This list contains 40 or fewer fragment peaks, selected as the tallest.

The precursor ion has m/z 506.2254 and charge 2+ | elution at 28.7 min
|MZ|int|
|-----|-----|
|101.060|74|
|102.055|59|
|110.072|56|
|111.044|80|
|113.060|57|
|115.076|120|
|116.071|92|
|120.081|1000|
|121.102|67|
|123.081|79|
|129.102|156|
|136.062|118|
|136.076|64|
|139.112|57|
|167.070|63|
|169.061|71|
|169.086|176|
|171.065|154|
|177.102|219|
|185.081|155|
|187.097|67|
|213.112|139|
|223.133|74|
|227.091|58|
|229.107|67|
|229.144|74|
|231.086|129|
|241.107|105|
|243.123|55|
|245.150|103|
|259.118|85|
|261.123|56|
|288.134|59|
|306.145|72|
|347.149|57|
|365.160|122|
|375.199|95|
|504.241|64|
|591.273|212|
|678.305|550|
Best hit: (ac)-SGFSSEERA
Match probability: 99%
Error: +5.7 ppm; Cleavages seen: 4 of 8; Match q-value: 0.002; Protein match: Inorganic pyrophosphatase (Ppa1, Q9D819); Organism: Mus musculus; Measured neutral mass: 1010.436 Da; Stretches of unproven order: S1-F3, E7-A9
Fragment ions: 102.055 = a1; 120.081 = Imm-F; 169.061 = b2-18; 306.145 = a3; 375.199 = y3; 504.241 = y4; 591.273 = y5; 678.305 = y6

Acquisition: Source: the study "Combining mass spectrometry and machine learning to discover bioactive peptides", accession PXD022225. Derived from Mus musculus. Sample details: material: brain; strain: C57BL/KS; genotype: Lepr db/+; health: lean control; time: age 15 weeks. Protease treatment was omitted before the peptides were measured. Fragment ions were generated by HCD.